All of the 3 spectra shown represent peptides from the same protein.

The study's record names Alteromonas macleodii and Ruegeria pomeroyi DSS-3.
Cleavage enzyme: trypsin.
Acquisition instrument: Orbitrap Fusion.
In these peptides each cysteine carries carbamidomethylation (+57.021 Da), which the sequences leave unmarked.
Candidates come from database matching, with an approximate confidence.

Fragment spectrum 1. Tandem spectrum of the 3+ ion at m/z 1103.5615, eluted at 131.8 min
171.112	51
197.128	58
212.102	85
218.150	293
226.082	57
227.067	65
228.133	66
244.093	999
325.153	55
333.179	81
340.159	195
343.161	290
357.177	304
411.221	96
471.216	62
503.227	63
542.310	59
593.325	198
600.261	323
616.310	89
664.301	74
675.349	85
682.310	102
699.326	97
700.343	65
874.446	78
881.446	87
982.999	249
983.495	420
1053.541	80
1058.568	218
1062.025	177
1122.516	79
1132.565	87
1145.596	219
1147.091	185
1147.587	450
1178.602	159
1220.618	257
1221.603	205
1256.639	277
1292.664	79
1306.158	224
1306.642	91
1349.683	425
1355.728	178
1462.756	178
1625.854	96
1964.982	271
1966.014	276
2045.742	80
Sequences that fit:
1) DQLNEVVAFGLGTPNQYIGFSPRPDFIDAK (confident)
Fragment ions: 218.150 is y2 | 333.179 is y3 | 593.325 is y5 | 1058.568 is y9 | 1145.596 is y10 | 1292.664 is y11 | 1349.683 is y12 | 675.349 is y12^2 | 1462.756 is y13 | 1625.854 is y14 | 1964.982 is y17 | 982.999 is y17^2 | 1062.025 is y19^2 | 1147.091 is y21^2 | 1220.618 is y22^2 | 244.093 is b2 | 357.177 is b3 | 471.216 is b4 | 600.261 is b5 | 699.326 is b6 | 226.082 is b2-18 | 227.067 is b2-17 | 682.310 is b6-17 | 171.112 is VA internal | 212.102 is PN internal | 228.133 is LN internal | 325.153 is NEV-18 internal | 340.159 is PNQ internal | 343.161 is NEV internal | 503.227 is PNQY internal | 616.310 is PNQYI internal | 983.495 is y17^2 M+1 | 1147.587 is y21^2 M+1

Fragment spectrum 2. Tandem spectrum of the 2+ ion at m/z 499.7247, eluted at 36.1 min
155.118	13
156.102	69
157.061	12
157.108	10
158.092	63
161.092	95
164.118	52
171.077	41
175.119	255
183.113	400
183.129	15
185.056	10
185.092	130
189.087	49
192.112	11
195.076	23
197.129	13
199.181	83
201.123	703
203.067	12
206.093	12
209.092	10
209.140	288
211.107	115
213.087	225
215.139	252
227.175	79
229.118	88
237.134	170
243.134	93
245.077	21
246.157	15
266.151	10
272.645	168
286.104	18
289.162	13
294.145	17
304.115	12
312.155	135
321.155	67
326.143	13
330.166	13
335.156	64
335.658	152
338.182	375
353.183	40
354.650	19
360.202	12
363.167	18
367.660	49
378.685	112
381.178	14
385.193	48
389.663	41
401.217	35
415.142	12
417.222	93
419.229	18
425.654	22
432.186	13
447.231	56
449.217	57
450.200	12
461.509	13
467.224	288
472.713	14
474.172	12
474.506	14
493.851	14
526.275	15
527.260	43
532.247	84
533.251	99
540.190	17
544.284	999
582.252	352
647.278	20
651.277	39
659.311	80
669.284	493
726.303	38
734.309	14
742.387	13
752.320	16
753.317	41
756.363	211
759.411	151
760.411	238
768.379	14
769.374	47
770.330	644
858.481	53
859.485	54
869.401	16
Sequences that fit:
1) EVTSDEYR (confident)
Fragment ions: 175.119 is y1 | 338.182 is y2 | 467.224 is y3 | 582.252 is y4 | 669.284 is y5 | 770.330 is y6 | 869.401 is y7 | 229.118 is b2 | 330.166 is b3 | 157.108 is y1-18 | 158.092 is y1-17 | 321.155 is y2-17 | 449.217 is y3-18 | 450.200 is y3-17 | 651.277 is y5-18 | 326.143 is y5-18^2 | 752.320 is y6-18 | 211.107 is b2-18 | 312.155 is b3-18 | 201.123 is a2 | 161.092 is TS-28 internal | 171.077 is TS-18 internal | 185.056 is SD-18 internal | 189.087 is TS internal | 203.067 is SD internal | 245.077 is DE internal | 286.104 is TSD-18 internal | 304.115 is TSD internal
Likely interfering peptide: IEPDPSNAR, 2+, precursor 499.75. Ions: 243.134 is b2 | 246.157 is y2 | 447.231 is y4 | 544.284 is y5 | 659.311 is y6 | 756.363 is y7

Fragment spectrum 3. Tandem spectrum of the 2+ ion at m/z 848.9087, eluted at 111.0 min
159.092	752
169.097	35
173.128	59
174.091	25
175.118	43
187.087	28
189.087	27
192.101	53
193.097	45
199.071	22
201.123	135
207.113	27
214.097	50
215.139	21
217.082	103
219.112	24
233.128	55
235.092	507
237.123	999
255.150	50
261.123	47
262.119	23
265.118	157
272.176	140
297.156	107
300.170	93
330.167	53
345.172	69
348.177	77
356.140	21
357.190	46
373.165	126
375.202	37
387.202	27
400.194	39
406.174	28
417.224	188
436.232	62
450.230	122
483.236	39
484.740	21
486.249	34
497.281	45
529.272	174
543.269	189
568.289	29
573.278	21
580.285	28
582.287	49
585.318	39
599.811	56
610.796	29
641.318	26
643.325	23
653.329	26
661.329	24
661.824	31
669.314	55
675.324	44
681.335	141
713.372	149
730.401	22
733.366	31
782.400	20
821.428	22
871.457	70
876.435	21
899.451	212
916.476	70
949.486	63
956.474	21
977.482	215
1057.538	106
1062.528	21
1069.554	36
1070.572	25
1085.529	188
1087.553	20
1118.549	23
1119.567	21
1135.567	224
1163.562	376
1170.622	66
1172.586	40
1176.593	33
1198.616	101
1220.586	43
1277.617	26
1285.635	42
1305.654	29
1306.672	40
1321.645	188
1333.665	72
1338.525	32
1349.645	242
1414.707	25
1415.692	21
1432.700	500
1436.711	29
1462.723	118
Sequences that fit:
1) TYPYRPAQWWLSE (confident)
Fragment ions: 235.092 is y2 | 348.177 is y3 | 1172.586 is y9 | 1432.700 is y11 | 265.118 is b2 | 681.335 is b5 | 977.482 is b8 | 1163.562 is b9 | 582.287 is b9^2 | 1349.645 is b10 | 675.324 is b10^2 | 1462.723 is b11 | 217.082 is y2-18 | 330.167 is y3-18 | 573.278 is b9-18^2 | 237.123 is a2 | 949.486 is a8 | 1135.567 is a9 | 1321.645 is a10 | 169.097 is PA internal | 173.128 is LS-28 internal | 201.123 is LS internal | 233.128 is YP-28 internal | 261.123 is YP internal | 272.176 is WL-28 internal | 297.156 is PAQ internal | 300.170 is WL internal | 345.172 is WW-28 internal | 373.165 is WW internal | 387.202 is WLS internal | 417.224 is PYR internal | 483.236 is PAQW internal | 486.249 is WWL internal | 580.285 is YPYR internal | 585.318 is PYRPA internal | 669.314 is PAQWW internal | 713.372 is PYRPAQ internal | 782.400 is PAQWWL internal | 159.092 is imm. W

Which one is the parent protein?
Oligopeptide ABC transporter, periplasmic oligopeptide-binding protein (SPO0706, Q5LVJ5, Ruegeria pomeroyi).

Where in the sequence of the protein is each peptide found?
DQLNEVVAFGLGTPNQYIGFSPRPDFIDAK (426-455), EVTSDEYR (528-535), TYPYRPAQWWLSE (667-679).

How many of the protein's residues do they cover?
Of 679 residues, they cover 51 (8%).